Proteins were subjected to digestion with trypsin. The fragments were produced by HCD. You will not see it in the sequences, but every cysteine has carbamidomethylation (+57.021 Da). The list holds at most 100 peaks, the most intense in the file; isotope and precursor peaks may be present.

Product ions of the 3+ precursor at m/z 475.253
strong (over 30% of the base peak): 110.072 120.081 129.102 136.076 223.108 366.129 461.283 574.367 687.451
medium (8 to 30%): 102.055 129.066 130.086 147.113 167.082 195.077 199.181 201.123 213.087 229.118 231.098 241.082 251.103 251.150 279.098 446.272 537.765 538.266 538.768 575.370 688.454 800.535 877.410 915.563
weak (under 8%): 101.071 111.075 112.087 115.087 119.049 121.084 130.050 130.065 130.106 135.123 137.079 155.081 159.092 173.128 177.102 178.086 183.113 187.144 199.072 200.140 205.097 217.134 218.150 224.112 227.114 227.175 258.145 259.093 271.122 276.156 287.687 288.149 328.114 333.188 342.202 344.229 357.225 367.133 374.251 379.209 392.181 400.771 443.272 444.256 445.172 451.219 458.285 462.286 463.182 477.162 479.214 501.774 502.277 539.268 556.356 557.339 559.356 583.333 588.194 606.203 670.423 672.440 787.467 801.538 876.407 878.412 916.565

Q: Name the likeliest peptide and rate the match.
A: EESYDLILSRAK, near certain, 99%

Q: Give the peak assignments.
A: 102.055 a1, 112.087 R-NH3 immonium, 129.102 y1-H2O, 130.086 y1-NH3, 136.076 Y immonium, 137.079 Y immonium isotope, 147.113 y1, 199.181 int. LI-CO, 200.140 y2-H2O, 201.123 y2-NH3, 218.150 y2, 223.108 int. SY-CO, 224.112 int. SY-CO isotope, 227.175 int. LI, 229.118 int. DL, 231.098 a2, 241.082 b2-H2O, 251.103 int. SY, 259.093 b2, 279.098 int. YD, 287.687 y5++, 328.114 b3-H2O, 342.202 int. DLI, 344.229 y6++, 357.225 y3-NH3, 366.129 int. SYD, 367.133 int. SYD isotope, 374.251 y3, 392.181 int. YDL, 400.771 y7++, 443.272 y4-H2O, 444.256 y4-NH3, 458.285 y8++, 461.283 y4, 462.286 y4 isotope, 479.214 int. SYDL, 556.356 y5-H2O, 557.339 y5-NH3, 574.367 y5, 575.370 y5 isotope, 583.333 y10++, 606.203 b5-H2O, 670.423 y6-NH3, 687.451 y6, 688.454 y6 isotope, 800.535 y7, 801.538 y7 isotope, 915.563 y8, 916.565 y8 isotope

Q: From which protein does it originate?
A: Glutathione S-transferase A4 (Gsta4, P24472), residues 118 to 129.

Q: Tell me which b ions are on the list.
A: b2.